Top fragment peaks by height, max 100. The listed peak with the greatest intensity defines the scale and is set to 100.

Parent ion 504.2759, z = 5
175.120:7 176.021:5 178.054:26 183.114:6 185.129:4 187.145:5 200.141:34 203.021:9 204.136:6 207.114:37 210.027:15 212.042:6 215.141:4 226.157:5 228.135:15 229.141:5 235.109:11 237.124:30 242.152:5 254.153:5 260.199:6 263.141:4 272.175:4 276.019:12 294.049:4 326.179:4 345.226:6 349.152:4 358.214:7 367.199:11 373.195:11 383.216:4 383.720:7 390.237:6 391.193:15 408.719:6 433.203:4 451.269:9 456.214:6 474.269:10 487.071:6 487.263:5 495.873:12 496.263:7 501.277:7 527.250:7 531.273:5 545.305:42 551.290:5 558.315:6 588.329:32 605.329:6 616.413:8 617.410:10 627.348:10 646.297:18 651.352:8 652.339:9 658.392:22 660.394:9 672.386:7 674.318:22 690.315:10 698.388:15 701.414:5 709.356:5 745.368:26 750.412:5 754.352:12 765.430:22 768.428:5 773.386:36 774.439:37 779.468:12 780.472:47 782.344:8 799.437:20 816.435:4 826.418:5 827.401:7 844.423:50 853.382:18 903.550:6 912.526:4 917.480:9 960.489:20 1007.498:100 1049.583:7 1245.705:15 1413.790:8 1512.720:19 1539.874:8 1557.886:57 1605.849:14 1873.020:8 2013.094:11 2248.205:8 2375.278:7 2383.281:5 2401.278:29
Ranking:
1) [Carbamyl]-VKSFPKDDPSKPVHLTAFLGYK [tentative, 45%]
2) VK[Carbamyl]SFPKDDPSKPVHLTAFLGYK [tentative, 40%]
Localization is not certain.
Protein: Large ribosomal subunit protein uL3 (RPL3, P39023)
Measured neutral mass: 2516.343 Da
Fragment assignments for the first candidate: 367.199 = y3, 627.348 = y5, 698.388 = y6, 799.437 = y7, 912.526 = y8, 1049.583 = y9, 1245.705 = y11, 1557.886 = y14, 558.315 = y15³⁺, 2013.094 = y18, 2375.278 = y21, 358.214 = b3, 960.489 = b8, 1605.849 = b14, 1539.874 = y14-H2O, 254.153 = b2-NH3, 487.263 = b4-H2O, 1873.020 = b17-H2O

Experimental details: Material from Homo sapiens was analysed. The protease used was trypsin. The instrument in this experiment was Orbitrap Exploris 480. These are deconvoluted peaks, so an ion of higher charge, the precursor included, can appear at its 1+ m/z.